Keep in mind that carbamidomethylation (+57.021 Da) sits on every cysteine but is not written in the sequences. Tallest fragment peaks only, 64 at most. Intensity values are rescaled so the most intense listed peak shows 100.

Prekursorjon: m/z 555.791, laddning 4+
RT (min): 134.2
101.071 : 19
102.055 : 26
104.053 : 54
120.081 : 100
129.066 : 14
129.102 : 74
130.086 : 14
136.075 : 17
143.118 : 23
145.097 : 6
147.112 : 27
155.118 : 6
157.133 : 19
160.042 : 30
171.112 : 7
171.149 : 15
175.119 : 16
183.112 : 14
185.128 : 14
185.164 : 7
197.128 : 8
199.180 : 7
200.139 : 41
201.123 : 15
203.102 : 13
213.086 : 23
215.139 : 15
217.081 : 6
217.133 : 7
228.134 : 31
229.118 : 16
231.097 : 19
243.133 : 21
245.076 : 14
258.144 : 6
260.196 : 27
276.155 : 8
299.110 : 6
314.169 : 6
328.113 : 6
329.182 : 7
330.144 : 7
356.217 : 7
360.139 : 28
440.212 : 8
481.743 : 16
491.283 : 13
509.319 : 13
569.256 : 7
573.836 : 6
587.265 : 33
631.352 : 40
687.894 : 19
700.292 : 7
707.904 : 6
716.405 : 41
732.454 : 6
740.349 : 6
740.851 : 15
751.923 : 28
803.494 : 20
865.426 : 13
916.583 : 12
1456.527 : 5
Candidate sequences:
1. NLTEEMAGLDETIAKLSKEK (very strong, 99%)
Cleavages seen: 15 of 19
From protein: Myosin-8 (MYH8, P13535)
Stretches of unproven order: N1-L2, K15-L16, S17-K18
Peak identities:
101.071 : 19 = unassigned
102.055 : 26 = imm. E
104.053 : 54 = imm. M
120.081 : 100 = unassigned
129.066 : 14 = unassigned
129.102 : 74 = y1-H2O
130.086 : 14 = y1-NH3
136.075 : 17 = unassigned
143.118 : 23 = unassigned
145.097 : 6 = unassigned
147.112 : 27 = y1
155.118 : 6 = unassigned
157.133 : 19 = unassigned
160.042 : 30 = unassigned
171.112 : 7 = unassigned
171.149 : 15 = unassigned
175.119 : 16 = unassigned
183.112 : 14 = unassigned
185.128 : 14 = unassigned
185.164 : 7 = unassigned
197.128 : 8 = unassigned
199.180 : 7 = unassigned
200.139 : 41 = a2
201.123 : 15 = unassigned
203.102 : 13 = unassigned
213.086 : 23 = unassigned
215.139 : 15 = unassigned
217.081 : 6 = unassigned
217.133 : 7 = unassigned
228.134 : 31 = b2
229.118 : 16 = unassigned
231.097 : 19 = unassigned
243.133 : 21 = unassigned
245.076 : 14 = unassigned
258.144 : 6 = y2-H2O
260.196 : 27 = unassigned
276.155 : 8 = y2
299.110 : 6 = unassigned
314.169 : 6 = unassigned
328.113 : 6 = unassigned
329.182 : 7 = b3
330.144 : 7 = unassigned
356.217 : 7 = unassigned
360.139 : 28 = int(TEE)
440.212 : 8 = b4-H2O
481.743 : 16 = unassigned
491.283 : 13 = y4
509.319 : 13 = y9²⁺
569.256 : 7 = b5-H2O
573.836 : 6 = y10²⁺
587.265 : 33 = b5
631.352 : 40 = y11²⁺
687.894 : 19 = y12²⁺
700.292 : 7 = b6-H2O
707.904 : 6 = unassigned
716.405 : 41 = y13²⁺
732.454 : 6 = y6
740.349 : 6 = unassigned
740.851 : 15 = unassigned
751.923 : 28 = y14²⁺
803.494 : 20 = y7
865.426 : 13 = b16²⁺
916.583 : 12 = y8
1456.527 : 5 = unassigned

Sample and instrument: The sample originates from Homo sapiens. The sample: method: strong cation exchange fractionation; extract: strong cation exchange peptide fraction; fraction: SCX fraction 5. Proteins were cut into peptides with trypsin. The method of fragmentation was HCD.